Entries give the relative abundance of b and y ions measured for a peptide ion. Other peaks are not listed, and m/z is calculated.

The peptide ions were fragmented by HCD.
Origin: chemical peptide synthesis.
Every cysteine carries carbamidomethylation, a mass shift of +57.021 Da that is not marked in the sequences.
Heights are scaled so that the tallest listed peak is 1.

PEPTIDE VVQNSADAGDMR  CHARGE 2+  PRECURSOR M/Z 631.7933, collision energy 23
1163.511  0.010 "y11"
1064.443  0.270 "y10"
957.427  0.030 "b10"
936.384  0.460 "y9"
822.341  0.230 "y8"
785.379  0.030 "b8"
735.309  0.270 "y7"
714.342  0.030 "b7"
664.272  0.260 "y6"
599.315  0.050 "b6"
582.259  0.160 "y11^2+"
549.245  0.180 "y5"
532.725  1.000 "y10^2+"
528.278  0.110 "b5"
478.208  0.170 "y4"
441.246  0.080 "b4"
421.186  0.030 "y3"
411.674  0.010 "y8^2+"
327.203  0.280 "b3"
306.159  0.200 "y2"
199.144  0.280 "b2"
175.119  0.030 "y1"

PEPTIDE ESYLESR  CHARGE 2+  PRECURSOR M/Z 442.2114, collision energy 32
754.373  0.120 "y6"
667.341  0.410 "y5"
504.278  0.770 "y4"
391.194  1.000 "y3"
334.174  0.020 "y5^2+"
262.151  0.690 "y2"
252.642  0.030 "y4^2+"
217.082  0.060 "b2"
175.119  0.130 "y1"

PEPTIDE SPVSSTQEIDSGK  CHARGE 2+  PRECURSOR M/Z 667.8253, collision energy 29
1150.559  0.300 "y11"
1051.490  1.000 "y10"
1044.484  0.020 "b10"
964.458  0.310 "y9"
929.457  0.040 "b9"
877.426  0.190 "y8"
816.373  0.040 "b8"
776.378  0.110 "y7"
687.331  0.010 "b7"
648.320  0.070 "y6"
624.309  0.310 "y12^2+"
519.277  0.100 "y5"
458.225  0.020 "b5"
406.193  0.150 "y4"
371.193  0.150 "b4"
291.166  0.150 "y3"
284.160  0.320 "b3"
204.134  0.060 "y2"
185.092  0.390 "b2"
147.113  0.100 "y1"

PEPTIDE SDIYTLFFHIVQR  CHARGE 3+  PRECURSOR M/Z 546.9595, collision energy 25
1160.657  0.020 "y9"
1059.610  0.030 "y8"
946.526  0.100 "y7"
799.457  0.110 "y6"
776.420  0.060 "y12^2+"
718.906  0.320 "y11^2+"
662.364  1.000 "y10^2+"
652.389  0.130 "y5"
580.832  0.540 "y9^2+"
580.261  0.010 "b5"
530.309  0.190 "y8^2+"
515.330  0.060 "y4"
473.767  0.130 "y7^2+"
402.246  0.060 "y3"
400.232  0.040 "y6^2+"
326.698  0.040 "y5^2+"
316.150  0.120 "b3"
303.178  0.020 "y2"
203.066  0.150 "b2"
175.119  0.020 "y1"